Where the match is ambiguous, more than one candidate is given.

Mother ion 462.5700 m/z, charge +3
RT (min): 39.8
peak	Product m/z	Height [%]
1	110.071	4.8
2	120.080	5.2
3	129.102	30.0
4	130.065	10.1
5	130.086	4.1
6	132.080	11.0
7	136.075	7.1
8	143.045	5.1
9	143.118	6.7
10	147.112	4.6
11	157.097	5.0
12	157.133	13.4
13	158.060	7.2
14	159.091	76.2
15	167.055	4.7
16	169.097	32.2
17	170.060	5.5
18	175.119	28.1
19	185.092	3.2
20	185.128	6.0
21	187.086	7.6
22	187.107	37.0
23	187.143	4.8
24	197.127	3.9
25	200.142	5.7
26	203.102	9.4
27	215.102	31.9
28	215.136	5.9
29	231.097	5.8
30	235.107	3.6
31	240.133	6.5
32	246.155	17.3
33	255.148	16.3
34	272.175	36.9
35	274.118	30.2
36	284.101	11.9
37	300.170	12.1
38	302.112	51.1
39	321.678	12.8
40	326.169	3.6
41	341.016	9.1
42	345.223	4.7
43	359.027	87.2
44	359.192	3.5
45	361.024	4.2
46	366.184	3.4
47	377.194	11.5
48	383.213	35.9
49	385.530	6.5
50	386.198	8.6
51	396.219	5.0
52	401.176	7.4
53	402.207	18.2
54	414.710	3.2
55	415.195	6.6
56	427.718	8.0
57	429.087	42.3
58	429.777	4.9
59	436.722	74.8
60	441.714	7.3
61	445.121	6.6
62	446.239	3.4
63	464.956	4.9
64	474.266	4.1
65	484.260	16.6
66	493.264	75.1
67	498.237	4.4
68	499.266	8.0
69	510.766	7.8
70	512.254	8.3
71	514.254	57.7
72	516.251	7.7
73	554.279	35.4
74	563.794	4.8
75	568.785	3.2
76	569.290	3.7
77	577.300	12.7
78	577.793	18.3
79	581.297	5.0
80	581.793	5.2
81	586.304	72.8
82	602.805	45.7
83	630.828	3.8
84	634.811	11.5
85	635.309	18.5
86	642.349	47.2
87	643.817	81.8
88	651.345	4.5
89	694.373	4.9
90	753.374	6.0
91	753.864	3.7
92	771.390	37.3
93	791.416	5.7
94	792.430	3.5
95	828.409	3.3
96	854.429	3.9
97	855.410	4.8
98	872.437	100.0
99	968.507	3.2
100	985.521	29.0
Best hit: VDWLTEKMHAR, almost certain
Mods: none
Calculated monoisotopic mass: 1384.6922 Da
Precursor mass error: -2.9 ppm
Cleavages seen: 9 of 10
Measured neutral mass: 1384.688 Da
Labelled peaks: imm. H 110.071, imm. W 159.091, y1 175.119, a2 187.107, internal-TE-CO 203.102, b2 215.102, internal-TE 231.097, y2 246.155, internal-WL-CO 272.175, internal-DW-CO 274.118, internal-WL 300.170, internal-DW 302.112, y5^2+ 321.678, internal-TEK 359.192, y3-NH3 366.184, y6-H2O^2+ 377.194, y3 383.213, y6^2+ 386.198, b3 401.176, internal-DWL 415.195, b7-H2O^2+ 427.718, y8-H2O^2+ 484.260, y8^2+ 493.264, y4 514.254, y9-H2O^2+ 577.300, y9-NH3^2+ 577.793, y9^2+ 586.304, y10-H2O^2+ 634.811, y10-NH3^2+ 635.309, y5 642.349, y10^2+ 643.817, y6-H2O 753.374, y6 771.390, y8 985.521

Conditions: This sample is of Homo sapiens origin. Proteins were cut into peptides with trypsin. For these spectra the fragmentation method was HCD.